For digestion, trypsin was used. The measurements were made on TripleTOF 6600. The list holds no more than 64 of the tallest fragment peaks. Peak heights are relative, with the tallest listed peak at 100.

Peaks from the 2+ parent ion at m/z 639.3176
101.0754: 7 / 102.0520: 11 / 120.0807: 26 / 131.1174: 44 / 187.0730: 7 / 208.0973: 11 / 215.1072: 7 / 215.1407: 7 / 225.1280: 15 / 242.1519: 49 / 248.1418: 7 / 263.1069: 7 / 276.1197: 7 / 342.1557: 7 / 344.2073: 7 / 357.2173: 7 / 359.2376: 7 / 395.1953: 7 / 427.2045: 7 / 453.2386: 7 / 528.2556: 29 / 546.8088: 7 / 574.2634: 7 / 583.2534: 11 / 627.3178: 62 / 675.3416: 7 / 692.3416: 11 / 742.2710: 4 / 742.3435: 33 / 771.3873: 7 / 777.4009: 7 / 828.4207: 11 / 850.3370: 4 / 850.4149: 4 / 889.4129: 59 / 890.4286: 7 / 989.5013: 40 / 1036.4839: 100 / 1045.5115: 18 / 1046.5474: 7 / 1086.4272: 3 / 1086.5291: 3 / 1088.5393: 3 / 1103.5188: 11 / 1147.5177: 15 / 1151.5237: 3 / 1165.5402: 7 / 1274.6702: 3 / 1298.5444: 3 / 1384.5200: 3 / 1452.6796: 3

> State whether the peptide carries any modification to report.
None to report.

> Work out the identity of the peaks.
427.2045 [y3 +HDR], 528.2556 [y4 +T], 627.3178 [y5 +V], 742.3435 [y6 +D], 889.4129 [y7 +F], 1036.4839 [y8 +F], 242.1519 [b2 +LQ], 1103.5188 [b9], 1147.5177 [y9-NH3], 574.2634 [y9-NH3++], 120.0807 [imm F]

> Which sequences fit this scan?
LQFFDVTHDR
Reliability: secure, 99%

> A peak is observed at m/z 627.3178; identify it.
m/z: 627.3178 | Ion: y5 | Description: the last 5 residues (VTHDR), charge 1+